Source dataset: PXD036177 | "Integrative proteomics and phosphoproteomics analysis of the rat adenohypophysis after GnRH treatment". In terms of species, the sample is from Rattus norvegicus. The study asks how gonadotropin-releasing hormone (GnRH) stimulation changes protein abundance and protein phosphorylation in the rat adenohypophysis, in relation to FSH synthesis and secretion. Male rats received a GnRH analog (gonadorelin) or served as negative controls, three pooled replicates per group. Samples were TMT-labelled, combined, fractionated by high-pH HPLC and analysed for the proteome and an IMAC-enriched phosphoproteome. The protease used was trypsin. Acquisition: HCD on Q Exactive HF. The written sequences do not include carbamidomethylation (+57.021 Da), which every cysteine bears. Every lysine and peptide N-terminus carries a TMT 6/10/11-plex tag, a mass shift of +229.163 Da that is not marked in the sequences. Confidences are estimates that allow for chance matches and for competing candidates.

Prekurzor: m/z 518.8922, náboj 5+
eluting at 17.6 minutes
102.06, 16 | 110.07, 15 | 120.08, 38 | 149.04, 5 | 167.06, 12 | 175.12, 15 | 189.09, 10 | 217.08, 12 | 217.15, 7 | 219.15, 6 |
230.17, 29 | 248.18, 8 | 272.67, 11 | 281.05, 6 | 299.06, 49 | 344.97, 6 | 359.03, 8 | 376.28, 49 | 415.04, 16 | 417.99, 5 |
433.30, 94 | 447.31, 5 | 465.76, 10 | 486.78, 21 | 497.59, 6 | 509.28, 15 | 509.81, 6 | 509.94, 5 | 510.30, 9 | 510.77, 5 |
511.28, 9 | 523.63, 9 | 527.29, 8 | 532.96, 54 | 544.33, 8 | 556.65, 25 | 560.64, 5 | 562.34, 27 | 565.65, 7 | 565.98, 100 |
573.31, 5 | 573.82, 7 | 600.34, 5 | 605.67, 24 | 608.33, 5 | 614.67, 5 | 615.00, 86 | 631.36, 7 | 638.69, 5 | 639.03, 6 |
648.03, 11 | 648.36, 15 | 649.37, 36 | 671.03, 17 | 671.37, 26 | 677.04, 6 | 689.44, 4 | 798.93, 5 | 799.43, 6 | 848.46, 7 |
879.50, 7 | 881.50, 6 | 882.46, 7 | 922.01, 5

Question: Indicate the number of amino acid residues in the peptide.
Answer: 19 residues long.

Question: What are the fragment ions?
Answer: 376.28 (y1+ +K) | 433.30 (y2+ +G) | 217.15 (y2++) | 562.34 (y3+ +E) | 649.37 (y4+ +S) | 614.67 (y15+++) | 509.28 (b11+++) | 798.93 (b12++ +A) | 532.96 (b12+++) | 848.46 (b13++ +V) | 565.98 (b13+++) | 922.01 (b14++ +F) | 615.00 (b14+++) | 648.03 (b15+++ +V) | 677.04 (b16+++ +S) | 544.33 (y3-H2O+) | 272.67 (y3-H2O++) | 631.36 (y4-H2O+) | 648.36 (parent++++) | 189.09 (internal-SE-CO) | 217.08 (internal-SE) | 102.06 (immonium E) | 110.07 (immonium H) | 120.08 (immonium F) | 230.17 (tag ion) | 799.43 (b12++ isotope)

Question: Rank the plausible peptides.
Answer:
1. ERPHEGTRPVHAVFVSEGK (confidence 99%)